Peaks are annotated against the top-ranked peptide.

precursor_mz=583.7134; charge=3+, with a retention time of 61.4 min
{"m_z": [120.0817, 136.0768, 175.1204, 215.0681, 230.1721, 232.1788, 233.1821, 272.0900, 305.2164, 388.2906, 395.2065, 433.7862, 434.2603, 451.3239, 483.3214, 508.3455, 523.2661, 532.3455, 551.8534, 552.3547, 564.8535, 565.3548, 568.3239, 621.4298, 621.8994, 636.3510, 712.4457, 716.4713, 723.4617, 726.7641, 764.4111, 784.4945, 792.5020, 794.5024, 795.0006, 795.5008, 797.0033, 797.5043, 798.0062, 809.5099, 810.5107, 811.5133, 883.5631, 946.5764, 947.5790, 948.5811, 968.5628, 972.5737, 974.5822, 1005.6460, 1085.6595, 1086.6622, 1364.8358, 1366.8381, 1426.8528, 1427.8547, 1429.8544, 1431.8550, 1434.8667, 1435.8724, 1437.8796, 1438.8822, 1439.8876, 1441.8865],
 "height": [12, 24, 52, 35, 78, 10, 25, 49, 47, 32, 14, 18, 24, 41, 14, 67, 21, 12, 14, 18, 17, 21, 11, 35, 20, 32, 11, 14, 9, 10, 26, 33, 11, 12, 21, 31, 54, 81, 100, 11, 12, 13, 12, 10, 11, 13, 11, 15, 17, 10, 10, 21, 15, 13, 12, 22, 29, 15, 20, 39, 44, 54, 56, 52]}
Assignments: {"451.3239": "y1", "508.3455": "y2", "621.4298": "y3", "784.4945": "y4", "883.5631": "y5", "434.2603": "b1", "433.7862": "b2(2+)", "483.3214": "b3(2+)", "564.8535": "b4(2+)", "136.0768": "immonium Y", "305.2164": "tag ion", "565.3548": "b4(2+) iso1"}
Best match: [TMTpro]-EK[TMTpro]VYIGK[TMTpro], probability 99%
Mods: a TMTpro tag on the N-terminus, a TMTpro tag on K2 and a TMTpro tag on K7
Intensity explained: 21%
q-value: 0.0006
Residues the ladder does not order: none

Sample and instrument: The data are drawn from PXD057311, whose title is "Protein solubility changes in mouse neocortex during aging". Sampled organism(s): Mus musculus. The study examines how protein solubility changes in mouse neocortex during aging, profiling the insoluble proteome (insolubilome) as a readout of proteostasis. Neocortex tissue fractions from mice of different ages were labelled with 18-plex TMT, pooled and fractionated, so every run contains all conditions. Sample conditions: run type: fraction series; material: neocortex; fraction: basic pH fraction 20. Protein digestion was performed with trypsin. Acquisition: HCD on Orbitrap Exploris 480.